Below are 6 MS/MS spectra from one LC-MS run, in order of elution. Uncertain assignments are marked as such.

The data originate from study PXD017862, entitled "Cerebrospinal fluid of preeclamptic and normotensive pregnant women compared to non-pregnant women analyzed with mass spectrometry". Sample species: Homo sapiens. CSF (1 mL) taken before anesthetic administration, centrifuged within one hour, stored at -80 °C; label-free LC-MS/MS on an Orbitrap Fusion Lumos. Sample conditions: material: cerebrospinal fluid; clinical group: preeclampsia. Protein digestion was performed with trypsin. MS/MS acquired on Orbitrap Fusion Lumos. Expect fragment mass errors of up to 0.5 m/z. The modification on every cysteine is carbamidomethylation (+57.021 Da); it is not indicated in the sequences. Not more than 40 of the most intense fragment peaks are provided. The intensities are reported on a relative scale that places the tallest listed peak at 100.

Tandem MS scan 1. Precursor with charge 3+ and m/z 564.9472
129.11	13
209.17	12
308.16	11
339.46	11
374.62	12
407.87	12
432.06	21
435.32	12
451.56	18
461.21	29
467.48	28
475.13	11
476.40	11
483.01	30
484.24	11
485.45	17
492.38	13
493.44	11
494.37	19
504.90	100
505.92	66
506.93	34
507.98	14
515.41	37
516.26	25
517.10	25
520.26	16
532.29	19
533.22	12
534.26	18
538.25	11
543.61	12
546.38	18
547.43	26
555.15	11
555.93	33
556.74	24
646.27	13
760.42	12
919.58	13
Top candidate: RHGPASAANANNAGAASR [90%]
Fragment annotation:
- a1, 129.11
- b7++, 339.46
- b8++, 374.62
- b9++, 432.06
- y5, 461.21
- b10++, 467.48
- b11-H2O++, 515.41
- y6, 532.29
- y7, 646.27
- y8, 760.42

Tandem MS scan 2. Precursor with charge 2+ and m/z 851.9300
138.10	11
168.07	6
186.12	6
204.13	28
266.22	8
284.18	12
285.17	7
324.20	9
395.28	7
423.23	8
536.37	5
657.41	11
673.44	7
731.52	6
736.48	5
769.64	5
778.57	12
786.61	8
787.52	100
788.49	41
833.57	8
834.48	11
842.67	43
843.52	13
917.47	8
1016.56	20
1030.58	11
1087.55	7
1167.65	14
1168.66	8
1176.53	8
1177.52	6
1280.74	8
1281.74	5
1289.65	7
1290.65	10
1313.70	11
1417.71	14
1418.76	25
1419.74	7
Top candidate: GEHVLHLEPGSVESGR [90%]
Fragment annotation:
- b3, 324.20
- a4, 395.28
- b4, 423.23
- b5, 536.37
- b14++, 736.48
- b7, 786.61
- y8, 788.49
- precursor-H2O++, 842.67
- y9, 917.47
- y10, 1030.58
- y11, 1167.65
- y11 M+1, 1168.66
- y12, 1280.74
- y12 M+1, 1281.74

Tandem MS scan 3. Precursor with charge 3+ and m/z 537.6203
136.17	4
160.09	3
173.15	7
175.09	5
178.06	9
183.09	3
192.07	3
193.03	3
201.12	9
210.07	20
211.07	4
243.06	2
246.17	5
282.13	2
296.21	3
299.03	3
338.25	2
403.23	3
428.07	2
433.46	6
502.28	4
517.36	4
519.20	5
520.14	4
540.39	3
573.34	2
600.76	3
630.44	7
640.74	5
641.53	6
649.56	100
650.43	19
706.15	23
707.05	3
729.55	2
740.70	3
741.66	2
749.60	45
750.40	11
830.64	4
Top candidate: ISIPIRNNYMYAR [99%]
Fragment annotation:
- imm Y, 136.17
- a2, 173.15
- y1, 175.09
- b2-H2O, 183.09
- b2, 201.12
- y2, 246.17
- b3-H2O, 296.21
- y4, 540.39
- y9++, 600.76
- y10++, 649.56
- y11++, 706.15
- y12++, 749.60

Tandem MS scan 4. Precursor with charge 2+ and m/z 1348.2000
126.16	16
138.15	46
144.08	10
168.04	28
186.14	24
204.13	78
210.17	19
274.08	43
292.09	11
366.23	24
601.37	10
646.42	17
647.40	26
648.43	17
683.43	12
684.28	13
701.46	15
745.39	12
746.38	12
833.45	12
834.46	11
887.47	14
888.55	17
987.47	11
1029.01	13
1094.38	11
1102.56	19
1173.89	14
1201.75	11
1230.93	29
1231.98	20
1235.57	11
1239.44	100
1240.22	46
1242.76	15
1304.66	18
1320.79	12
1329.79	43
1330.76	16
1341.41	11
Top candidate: ATTKLSSAQVDQVEVEYVTMASLPK [90%]
Fragment annotation:
- b3, 274.08
- y6, 646.42
- y12++, 684.28
- b9, 888.55
- b10, 987.47
- b11, 1102.56
- b12, 1230.93
- b12 M+1, 1231.98
- b13, 1329.79
- b13 M+1, 1330.76

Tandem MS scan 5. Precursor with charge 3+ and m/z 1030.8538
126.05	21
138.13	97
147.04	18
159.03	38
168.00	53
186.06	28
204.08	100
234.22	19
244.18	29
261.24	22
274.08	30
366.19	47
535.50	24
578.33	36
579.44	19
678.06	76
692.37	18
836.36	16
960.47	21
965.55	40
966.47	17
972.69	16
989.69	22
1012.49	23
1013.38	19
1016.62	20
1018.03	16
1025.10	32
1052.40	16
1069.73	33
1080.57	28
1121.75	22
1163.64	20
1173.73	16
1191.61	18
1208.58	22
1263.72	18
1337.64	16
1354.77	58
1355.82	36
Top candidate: SSTWSMTAHGTTFELVPTSPPKDVTVVSK [60%]; else anything else [40%]
Fragment annotation:
- y1, 147.04
- imm W, 159.03
- y2, 234.22
- y10++, 535.50
- y13++, 678.06
- y9 or y18++, 972.69
- b9, 989.69
- precursor-H2O+++, 1025.10
- y10, 1069.73
- b22-H2O++, 1163.64
- y13, 1354.77
- y13 M+1, 1355.82

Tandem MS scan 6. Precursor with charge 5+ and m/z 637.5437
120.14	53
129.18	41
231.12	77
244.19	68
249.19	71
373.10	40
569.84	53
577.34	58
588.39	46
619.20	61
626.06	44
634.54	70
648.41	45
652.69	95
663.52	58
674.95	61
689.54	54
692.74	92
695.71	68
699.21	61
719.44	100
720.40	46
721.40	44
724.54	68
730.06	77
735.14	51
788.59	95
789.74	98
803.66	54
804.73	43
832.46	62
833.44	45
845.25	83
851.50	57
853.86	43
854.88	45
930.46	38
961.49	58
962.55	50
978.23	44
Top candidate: SCGLHQLLRGPEVQLVAHSPWLKDSLSR [90%]
Fragment annotation:
- y5, 577.34
- b12++, 674.95
- b13++, 724.54
- b14++, 788.59
- b21+++, 789.74
- b15++, 845.25
- b17++, 930.46